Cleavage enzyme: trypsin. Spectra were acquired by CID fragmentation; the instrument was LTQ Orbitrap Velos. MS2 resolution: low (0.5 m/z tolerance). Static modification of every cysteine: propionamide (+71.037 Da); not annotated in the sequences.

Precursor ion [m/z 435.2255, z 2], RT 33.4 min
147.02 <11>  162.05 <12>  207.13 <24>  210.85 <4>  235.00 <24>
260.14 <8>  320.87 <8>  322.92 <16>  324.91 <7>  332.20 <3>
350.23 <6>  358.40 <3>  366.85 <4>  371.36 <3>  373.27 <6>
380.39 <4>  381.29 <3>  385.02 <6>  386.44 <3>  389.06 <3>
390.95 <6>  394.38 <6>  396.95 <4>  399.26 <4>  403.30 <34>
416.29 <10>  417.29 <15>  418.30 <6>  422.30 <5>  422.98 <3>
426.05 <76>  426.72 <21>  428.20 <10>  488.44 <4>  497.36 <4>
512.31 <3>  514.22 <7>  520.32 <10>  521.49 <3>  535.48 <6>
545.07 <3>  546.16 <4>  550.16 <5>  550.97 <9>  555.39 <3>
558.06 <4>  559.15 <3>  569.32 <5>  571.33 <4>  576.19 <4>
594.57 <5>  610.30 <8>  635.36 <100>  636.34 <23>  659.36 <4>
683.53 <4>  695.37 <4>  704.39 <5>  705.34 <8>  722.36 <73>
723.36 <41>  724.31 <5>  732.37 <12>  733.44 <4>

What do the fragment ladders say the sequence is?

Neutral mass 868.436 Da (precursor m/z 435.2255, 2+).

y-ion series, C-terminus onward, starting at 19.018 (water plus a proton):
y1 147.02: +128.00 = K/Q
y2 260.14: +113.12 = L/I
y3 373.27: +113.13 = L/I
y4 520.32: +147.05 = possibly F, or M(+15.99)
y5 635.36: +115.04 = D
y6 722.36: +87.00 = S
MH+ - last y ion: 147.08 = F

Beginning at a proton (1.007), read the b ions from the N-terminus:
b2 235.00: +233.99 = maybe A + Y, or F + S, or H + P, or M(+15.99) + S; order not shown
b3 350.23: +115.23 = D
b5 610.30: +260.07 = maybe E + M, or F + L/I, or L/I + M(+15.99), or P + Y; order not shown
The whole peptide (MH+ - H2O) lies 241.13 above the last b ion, matching maybe K/Q + L/I; order not shown

Reading, N- to C-terminus: FSD[147.05]LL(K/Q) (unresolved stretches are given as masses). L stands for leucine or isoleucine, which have the same mass.

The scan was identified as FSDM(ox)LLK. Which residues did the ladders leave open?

147.05: M(ox), 147.035 by calculation
The whole peptide comes to 868.436 Da, against 868.436 measured.

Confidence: 0.99
Explained peaks: 635.36 -> y5, 426.05 -> p-H2O^2+, 722.36 -> y6, 207.13 -> a2, 235.00 -> b2, 636.34 -> y5 isotope, 147.02 -> y1, 520.32 -> y4, 610.30 -> b5, 260.14 -> y2, 350.23 -> b3, 373.27 -> y3, 704.39 -> y6-H2O, 695.37 -> a6, 332.20 -> b3-H2O, 521.49 -> y4 isotope